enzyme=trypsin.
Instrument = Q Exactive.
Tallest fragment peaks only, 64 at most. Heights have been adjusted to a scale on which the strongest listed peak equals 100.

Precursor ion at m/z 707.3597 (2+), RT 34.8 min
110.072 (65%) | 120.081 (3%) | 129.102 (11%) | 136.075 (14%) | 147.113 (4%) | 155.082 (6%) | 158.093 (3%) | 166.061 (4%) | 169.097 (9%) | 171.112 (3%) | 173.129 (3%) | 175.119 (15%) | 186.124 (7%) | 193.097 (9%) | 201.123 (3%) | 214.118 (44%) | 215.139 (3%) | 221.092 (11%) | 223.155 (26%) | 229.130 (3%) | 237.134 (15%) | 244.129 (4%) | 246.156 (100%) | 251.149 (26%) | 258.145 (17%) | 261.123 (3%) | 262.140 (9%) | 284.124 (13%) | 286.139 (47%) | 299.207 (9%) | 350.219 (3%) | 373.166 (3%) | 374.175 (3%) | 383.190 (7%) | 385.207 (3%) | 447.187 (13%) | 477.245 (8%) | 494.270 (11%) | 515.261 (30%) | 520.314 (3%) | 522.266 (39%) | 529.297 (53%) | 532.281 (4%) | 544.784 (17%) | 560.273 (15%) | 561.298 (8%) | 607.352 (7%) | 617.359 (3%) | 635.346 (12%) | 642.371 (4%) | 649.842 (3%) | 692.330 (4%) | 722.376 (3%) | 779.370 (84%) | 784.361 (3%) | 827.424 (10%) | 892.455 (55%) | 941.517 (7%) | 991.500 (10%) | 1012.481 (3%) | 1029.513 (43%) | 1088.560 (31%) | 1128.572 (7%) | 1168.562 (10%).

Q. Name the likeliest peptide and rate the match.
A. DGLVHISMLSDAR
ID confidence: 0.99

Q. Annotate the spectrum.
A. imm. H 110.072 | y1-NH3 158.093 | internal GL 171.112 | internal IS-CO 173.129 | y1 175.119 | internal IS 201.123 | internal HI-CO 223.155 | y2-NH3 229.130 | internal VH 237.134 | y2 246.156 | internal HI 251.149 | a3 258.145 | b3 286.139 | internal LVH 350.219 | b4 385.207 | internal MLSD 447.187 | a5 494.270 | y9^2 515.261 | b5 522.266 | y5 561.298 | a6 607.352 | b6 635.346 | y12^2 649.842 | b7 722.376 | y7 779.370 | y8 892.455 | y9-NH3 1012.481 | y9 1029.513 | y10 1128.572 | b11 1168.562
Probable second peptide in the scan: GGVIPGEYIPAVDK, charge 2, m/z 707.88; its peaks: y1 147.113 | b3 214.118 | y2 262.140 | y5 529.297 | y9 991.500 | y10 1088.560